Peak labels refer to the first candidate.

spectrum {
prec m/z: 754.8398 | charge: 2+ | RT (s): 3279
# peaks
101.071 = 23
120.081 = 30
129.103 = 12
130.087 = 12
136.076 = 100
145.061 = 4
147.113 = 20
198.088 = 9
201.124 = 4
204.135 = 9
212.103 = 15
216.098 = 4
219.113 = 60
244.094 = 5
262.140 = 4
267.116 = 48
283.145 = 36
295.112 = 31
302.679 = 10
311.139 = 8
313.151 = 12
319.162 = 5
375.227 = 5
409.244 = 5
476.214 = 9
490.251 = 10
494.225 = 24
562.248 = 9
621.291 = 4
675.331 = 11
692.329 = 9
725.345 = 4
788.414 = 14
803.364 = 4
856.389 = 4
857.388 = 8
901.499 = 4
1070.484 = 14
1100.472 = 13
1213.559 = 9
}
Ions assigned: y1 +K = 147.11; y2 +D = 262.14; y3 +I = 375.23; y4 +D = 490.25; y5 +M = 621.29; y6 +A = 692.33; y9 +SYQ = 1070.48; b2 +YF = 311.14; y1-18 = 129.10; y1-17 = 130.09; y7-17 = 803.36; a2 = 283.15; int. QS-18 = 198.09; int. QS = 216.10; imm. Q = 101.07; imm. F = 120.08; imm. Y = 136.08
What it could be:
1. YFQSYQAMDIDK [0.99]
Modifications: none; Mass error: -0.2 ppm; Intensity explained: 49%

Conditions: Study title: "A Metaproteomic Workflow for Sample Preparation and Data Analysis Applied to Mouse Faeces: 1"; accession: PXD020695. The sample: organism: mouse gut metagenome; material: faeces. Protease used: trypsin. Data were collected with HCD fragmentation on Q Exactive HF.